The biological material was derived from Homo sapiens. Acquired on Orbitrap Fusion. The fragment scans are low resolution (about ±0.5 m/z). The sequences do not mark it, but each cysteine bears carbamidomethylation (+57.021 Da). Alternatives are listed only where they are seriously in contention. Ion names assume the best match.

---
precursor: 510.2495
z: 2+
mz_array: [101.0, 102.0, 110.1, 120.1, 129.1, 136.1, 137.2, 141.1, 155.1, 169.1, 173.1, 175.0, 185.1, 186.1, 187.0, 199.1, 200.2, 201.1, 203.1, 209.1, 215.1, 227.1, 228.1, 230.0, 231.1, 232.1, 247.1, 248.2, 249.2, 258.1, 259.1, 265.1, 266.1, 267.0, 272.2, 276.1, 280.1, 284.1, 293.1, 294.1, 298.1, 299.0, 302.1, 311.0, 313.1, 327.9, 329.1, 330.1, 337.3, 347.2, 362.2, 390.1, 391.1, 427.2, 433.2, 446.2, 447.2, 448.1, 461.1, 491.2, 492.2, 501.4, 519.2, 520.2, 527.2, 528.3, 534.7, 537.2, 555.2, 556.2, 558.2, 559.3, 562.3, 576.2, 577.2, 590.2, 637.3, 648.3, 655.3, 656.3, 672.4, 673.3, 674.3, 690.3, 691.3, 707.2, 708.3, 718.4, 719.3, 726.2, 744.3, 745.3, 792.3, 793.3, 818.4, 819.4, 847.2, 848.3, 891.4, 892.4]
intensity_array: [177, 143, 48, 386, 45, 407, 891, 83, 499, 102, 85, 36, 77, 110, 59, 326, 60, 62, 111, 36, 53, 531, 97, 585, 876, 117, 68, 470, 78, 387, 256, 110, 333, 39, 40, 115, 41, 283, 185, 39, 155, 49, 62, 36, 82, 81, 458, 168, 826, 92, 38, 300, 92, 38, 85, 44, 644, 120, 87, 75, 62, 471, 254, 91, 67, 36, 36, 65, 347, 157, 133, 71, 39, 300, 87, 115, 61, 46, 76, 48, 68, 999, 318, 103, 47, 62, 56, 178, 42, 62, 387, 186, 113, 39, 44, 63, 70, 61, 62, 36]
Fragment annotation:
| m/z | ion |
|---|---|
| 101.0 | a1 |
| 120.1 | Imm-F |
| 136.1 | Imm-Y |
| 137.2 | y1-H2O |
| 155.1 | y1 |
| 248.2 | a2 |
| 258.1 | b2-H2O |
| 276.1 | b2 |
| 284.1 | y2 |
| 329.1 | b3-H2O |
| 337.3 | y5++ |
| 347.2 | b3 |
| 427.2 | b4-NH3 |
| 446.2 | y7++ |
| 447.2 | y3 |
| 448.1 | y3 isotope |
| 501.4 | parent-H2O++ |
| 555.2 | b5-H2O |
| 558.2 | y4-H2O |
| 576.2 | y4 |
| 577.2 | y4 isotope |
| 655.3 | y5-H2O |
| 673.3 | y5 |
| 674.3 | y5 isotope |
| 726.2 | y6-H2O |
| 744.3 | y6 |
| 745.3 | y6 isotope |
| 847.2 | b7-H2O |
| 891.4 | y7 |
| 892.4 | y7 isotope |
Sequence: QFAPEYEK[Label:13C(6)15N(2)] (99%)
Elemental formula: C41[13C]6H66N8[15N]2O15
Precursor error: -0.7 ppm
Share of listed intensity explained: 53%
Organism: Homo sapiens
Observed mass: 1018.484 Da
Residues whose order the peaks leave open: none